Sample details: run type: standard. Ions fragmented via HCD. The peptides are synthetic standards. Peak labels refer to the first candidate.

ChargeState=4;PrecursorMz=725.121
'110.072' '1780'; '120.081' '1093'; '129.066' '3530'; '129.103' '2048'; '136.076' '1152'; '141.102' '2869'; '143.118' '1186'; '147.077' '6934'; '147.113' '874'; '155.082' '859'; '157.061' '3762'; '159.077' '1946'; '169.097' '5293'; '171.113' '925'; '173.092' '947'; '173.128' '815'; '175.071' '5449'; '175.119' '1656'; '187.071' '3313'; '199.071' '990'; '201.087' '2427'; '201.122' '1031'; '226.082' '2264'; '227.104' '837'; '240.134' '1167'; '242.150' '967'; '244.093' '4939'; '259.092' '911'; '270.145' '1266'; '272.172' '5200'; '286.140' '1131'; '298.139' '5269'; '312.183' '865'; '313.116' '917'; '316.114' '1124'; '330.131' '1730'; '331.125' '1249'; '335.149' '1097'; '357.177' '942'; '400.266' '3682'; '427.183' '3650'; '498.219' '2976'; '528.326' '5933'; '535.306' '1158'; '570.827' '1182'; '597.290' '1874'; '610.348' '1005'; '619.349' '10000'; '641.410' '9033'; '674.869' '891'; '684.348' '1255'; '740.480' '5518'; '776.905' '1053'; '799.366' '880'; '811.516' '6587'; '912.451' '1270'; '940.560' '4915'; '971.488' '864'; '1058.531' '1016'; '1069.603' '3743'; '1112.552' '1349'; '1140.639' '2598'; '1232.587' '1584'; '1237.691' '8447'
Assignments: 141.102 int(PA-CO), 143.118 int(GI-CO), 147.077 a2, 157.061 b2-H2O, 159.077 int(DA-CO), 169.097 int(PA), 171.113 int(GI), 173.092 int(AE-CO), 173.128 int(SL-CO), 175.071 b2, 175.119 y1, 187.071 int(DA), 201.087 int(AE), 201.122 int(SL), 227.104 int(EP), 242.150 int(IQ), 244.093 b3-H2O, 259.092 int(EE), 272.172 y2, 286.140 int(GID), 298.139 int(AEP), 316.114 int(DAE), 330.131 int(AEE), 331.125 b4-H2O, 357.177 int(GIDA), 400.266 y3, 427.183 int(EPAE), 498.219 int(PAEEA), 528.326 y4, 535.306 y9²⁺, 570.827 y10²⁺, 597.290 int(PAEEAV), 610.348 y11-H2O²⁺, 619.349 y11²⁺, 641.410 y5, 674.869 y12-H2O²⁺, 740.480 y6, 776.905 y14²⁺, 811.516 y7, 940.560 y8, 1069.603 y9, 1140.639 y10, 1232.587 b12, 1237.691 y11
Best match: SSSSSLLRNENGIDAEPAEEAVIQKPR
How sure: 99%
Other contenders: none
Cleavages seen: 14 of 26